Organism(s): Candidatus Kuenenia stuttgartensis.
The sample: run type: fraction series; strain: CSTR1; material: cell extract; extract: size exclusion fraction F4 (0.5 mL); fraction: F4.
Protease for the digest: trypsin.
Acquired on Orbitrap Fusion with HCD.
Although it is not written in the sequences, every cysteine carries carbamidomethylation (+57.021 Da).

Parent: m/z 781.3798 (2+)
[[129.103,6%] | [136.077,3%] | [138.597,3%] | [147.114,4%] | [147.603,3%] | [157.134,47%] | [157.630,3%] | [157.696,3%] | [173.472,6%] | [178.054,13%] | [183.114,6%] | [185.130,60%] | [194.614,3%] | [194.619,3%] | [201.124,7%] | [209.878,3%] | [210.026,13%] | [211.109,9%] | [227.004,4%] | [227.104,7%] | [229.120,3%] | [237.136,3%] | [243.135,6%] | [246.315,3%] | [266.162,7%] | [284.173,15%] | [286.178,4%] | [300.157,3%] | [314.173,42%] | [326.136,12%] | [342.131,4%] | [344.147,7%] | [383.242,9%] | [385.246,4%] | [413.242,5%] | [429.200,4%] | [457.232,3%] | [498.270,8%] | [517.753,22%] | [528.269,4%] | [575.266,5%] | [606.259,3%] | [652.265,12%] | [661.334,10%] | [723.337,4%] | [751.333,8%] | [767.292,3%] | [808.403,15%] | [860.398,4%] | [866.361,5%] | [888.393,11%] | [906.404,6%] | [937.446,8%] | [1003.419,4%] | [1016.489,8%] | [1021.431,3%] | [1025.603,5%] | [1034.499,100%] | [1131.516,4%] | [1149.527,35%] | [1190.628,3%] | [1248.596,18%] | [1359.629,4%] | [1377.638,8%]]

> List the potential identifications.
#1 ALEVDPEFYDVHK (near certain, 99%)

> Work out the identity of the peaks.
147.11 is y1 | 284.17 is y2 | 383.24 is y3 | 498.27 is y4 | 661.33 is y5 | 808.40 is y6 | 937.45 is y7 | 1034.50 is y8 | 517.75 is y8^2 | 1149.53 is y9 | 575.27 is y9^2 | 1248.60 is y10 | 1377.64 is y11 | 185.13 is b2 | 314.17 is b3 | 413.24 is b4 | 528.27 is b5 | 129.10 is y1-18 | 266.16 is y2-18 | 1016.49 is y8-18 | 1131.52 is y9-18 | 1359.63 is y11-18 | 157.13 is a2 | 286.18 is a3 | 385.25 is a4 | 201.12 is internal EV-28 | 211.11 is internal EV-18 | 227.10 is internal PE | 229.12 is internal EV | 237.14 is internal VH | 243.14 is internal LE | 326.14 is internal EVD-18 | 342.13 is internal DPE | 344.15 is internal EVD | 457.23 is internal LEVD | 652.27 is internal PEFYD | 751.33 is internal PEFYDV | 136.08 is Y immonium

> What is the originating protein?
Similar to Tpr region of human peroxisomal targeting signal-1 receptor Pex5 (KsCSTR_11710, Q1PYD6, Kuenenia stuttgartiensis), residues 270 to 282.

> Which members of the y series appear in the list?
y1, y2, y3, y4, y5, y6, y7, y8, y9, y10 and y11.